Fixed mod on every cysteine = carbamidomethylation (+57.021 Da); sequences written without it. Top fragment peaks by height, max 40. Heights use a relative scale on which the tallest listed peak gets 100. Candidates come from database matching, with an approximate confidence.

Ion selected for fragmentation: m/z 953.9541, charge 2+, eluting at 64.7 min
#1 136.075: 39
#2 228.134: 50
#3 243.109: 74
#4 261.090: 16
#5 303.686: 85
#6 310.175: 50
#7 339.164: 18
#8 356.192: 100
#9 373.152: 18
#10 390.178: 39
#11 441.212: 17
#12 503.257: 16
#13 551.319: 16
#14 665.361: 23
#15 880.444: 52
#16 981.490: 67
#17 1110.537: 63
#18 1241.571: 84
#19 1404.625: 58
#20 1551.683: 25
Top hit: INQFYMETSQNGAIYK
Estimated probability: 0.99
Not ruled out: none
Modifications: none
Chemical formula: C85H127N21O27S
Calculated monoisotopic mass: 1905.8931 Da
Mass error: +0.3 ppm
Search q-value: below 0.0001
Order not shown by the fragments: I1-N2, S9-Q10, G12-I14, Y15-K16
Fragment ions: 136.075: Y immonium | 228.134: b2 | 243.109: internal-NQ | 261.090: internal-ME | 310.175: y2 | 339.164: b3-NH3 | 356.192: b3 | 390.178: internal-NQF | 503.257: b4 | 551.319: y5 | 665.361: y6 | 880.444: y8 | 981.490: y9 | 1110.537: y10 | 1241.571: y11 | 1404.625: y12 | 1551.683: y13

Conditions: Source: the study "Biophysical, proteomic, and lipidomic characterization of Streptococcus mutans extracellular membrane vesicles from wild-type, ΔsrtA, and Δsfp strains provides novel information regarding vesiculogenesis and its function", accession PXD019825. The sample was obtained from Streptococcus mutans serotype C. Sample conditions: material: cytoplasmic membrane; medium: Terleckyj defined medium; genotype: wild type. enzyme=trypsin. Spectra were acquired on Q Exactive HF.